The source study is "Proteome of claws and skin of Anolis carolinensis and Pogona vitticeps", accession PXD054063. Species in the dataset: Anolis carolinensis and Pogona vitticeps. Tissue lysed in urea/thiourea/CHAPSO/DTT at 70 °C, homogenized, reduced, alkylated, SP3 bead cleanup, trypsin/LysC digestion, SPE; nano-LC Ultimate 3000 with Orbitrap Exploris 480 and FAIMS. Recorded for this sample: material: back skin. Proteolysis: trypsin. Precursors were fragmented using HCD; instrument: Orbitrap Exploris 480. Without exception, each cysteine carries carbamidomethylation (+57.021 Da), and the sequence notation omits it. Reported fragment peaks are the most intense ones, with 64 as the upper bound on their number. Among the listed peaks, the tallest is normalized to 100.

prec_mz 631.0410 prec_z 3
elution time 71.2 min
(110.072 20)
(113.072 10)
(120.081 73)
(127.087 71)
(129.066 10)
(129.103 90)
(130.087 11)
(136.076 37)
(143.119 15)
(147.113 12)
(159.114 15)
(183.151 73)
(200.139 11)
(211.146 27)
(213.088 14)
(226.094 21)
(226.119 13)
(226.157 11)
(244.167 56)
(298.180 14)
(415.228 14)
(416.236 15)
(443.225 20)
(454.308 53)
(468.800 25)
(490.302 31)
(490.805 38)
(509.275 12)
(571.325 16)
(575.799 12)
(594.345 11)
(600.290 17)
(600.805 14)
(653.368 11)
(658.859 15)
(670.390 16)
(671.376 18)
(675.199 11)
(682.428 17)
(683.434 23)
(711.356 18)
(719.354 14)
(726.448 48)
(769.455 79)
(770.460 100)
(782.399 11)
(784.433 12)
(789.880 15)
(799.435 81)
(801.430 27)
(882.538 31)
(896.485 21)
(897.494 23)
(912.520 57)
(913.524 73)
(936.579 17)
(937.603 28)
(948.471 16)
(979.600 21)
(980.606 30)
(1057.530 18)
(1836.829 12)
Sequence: AGSNLKVEIPLSGK[+43.0058]PLPK (prob. 90%)
Modified residues: carbamylation on K14
Precursor mass error: +3.9 ppm
Cleavages seen: 12 of 17
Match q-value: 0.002
From protein: Titin (TTN, A0ABM5EUM0)
Residues: 28563-28580
Protein's organism: Pogona vitticeps
Assigned peaks: 129.066 [b2], 129.103 [y1-H2O], 130.087 [y1-NH3], 147.113 [y1], 226.157 [y2-H2O], 244.167 [y2], 298.180 [internal PLS], 443.225 [b5], 454.308 [y4], 490.302 [y9++], 571.325 [b6], 653.368 [b7-NH3], 670.390 [b7], 682.428 [y6], 769.455 [y7], 782.399 [b8-NH3], 799.435 [b8], 882.538 [y8], 912.520 [b9], 979.600 [y9]